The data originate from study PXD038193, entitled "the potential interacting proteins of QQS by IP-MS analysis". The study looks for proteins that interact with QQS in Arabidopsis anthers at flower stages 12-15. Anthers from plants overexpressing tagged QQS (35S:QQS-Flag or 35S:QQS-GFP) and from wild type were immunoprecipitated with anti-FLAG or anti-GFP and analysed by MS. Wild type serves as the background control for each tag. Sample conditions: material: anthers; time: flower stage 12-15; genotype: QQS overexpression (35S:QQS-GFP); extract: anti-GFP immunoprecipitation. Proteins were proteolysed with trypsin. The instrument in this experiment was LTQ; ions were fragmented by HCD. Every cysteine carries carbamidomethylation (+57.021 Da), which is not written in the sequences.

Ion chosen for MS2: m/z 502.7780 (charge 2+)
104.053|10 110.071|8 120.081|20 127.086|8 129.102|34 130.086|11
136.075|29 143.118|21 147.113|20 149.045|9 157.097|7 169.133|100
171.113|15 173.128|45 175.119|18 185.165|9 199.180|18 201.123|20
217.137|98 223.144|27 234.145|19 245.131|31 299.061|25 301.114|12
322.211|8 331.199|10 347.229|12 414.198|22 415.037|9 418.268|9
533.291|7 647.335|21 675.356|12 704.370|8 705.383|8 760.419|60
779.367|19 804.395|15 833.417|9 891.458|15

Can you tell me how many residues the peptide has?
9 residues long.

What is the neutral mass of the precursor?
M = (m/z − 1.00728) × 2 = 1003.541 Da.

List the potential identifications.
1) LMLNDAISK (99%)

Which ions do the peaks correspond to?
- 147.113: y1
- 234.145: y2
- 347.229: y3
- 418.268: y4
- 533.291: y5
- 647.335: y6
- 760.419: y7
- 891.458: y8
- 245.131: b2
- 129.102: y1-H2O
- 130.086: y1-NH3
- 201.123: y4-NH3^2+
- 217.137: a2
- 301.114: internal NDA
- 414.198: internal LNDA
- 104.053: Imm-M

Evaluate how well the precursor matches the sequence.
Theoretical m/z 502.7759; mass error +4.2 ppm.

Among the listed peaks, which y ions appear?
y1, y2, y3, y4, y5, y6, y7 and y8.

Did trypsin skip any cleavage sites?
Missed sites: 0.